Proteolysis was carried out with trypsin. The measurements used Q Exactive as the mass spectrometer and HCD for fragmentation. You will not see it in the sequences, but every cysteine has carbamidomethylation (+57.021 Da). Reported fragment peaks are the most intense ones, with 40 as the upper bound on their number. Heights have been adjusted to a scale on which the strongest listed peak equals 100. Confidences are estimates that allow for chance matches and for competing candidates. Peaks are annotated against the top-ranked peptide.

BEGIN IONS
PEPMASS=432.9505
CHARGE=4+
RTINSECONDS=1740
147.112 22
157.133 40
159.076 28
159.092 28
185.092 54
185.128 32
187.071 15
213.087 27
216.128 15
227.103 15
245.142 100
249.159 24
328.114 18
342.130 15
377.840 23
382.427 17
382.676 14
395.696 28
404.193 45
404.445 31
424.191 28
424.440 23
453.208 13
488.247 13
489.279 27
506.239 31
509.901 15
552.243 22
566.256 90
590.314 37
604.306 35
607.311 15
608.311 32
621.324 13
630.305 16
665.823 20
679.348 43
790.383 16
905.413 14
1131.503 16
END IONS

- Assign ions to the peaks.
  147.112 → y1
489.279 → y4
245.142 → y4++
604.306 → y5
790.383 → y6
395.696 → y6++
905.413 → y7
453.208 → y7++
1131.503 → y9
566.256 → y9++
377.840 → y9+++
630.305 → y10++
665.823 → y11++
506.239 → y13+++
404.193 → y14++++
213.087 → b2
328.114 → b3
185.092 → a2
159.076 → int(DA-CO)
187.071 → int(DA)
227.103 → int(PE)
342.130 → int(PED)
159.092 → immonium W
404.445 → y14++++ iso1

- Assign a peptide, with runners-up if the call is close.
  DPDAAKPEDWDDRAK [99%]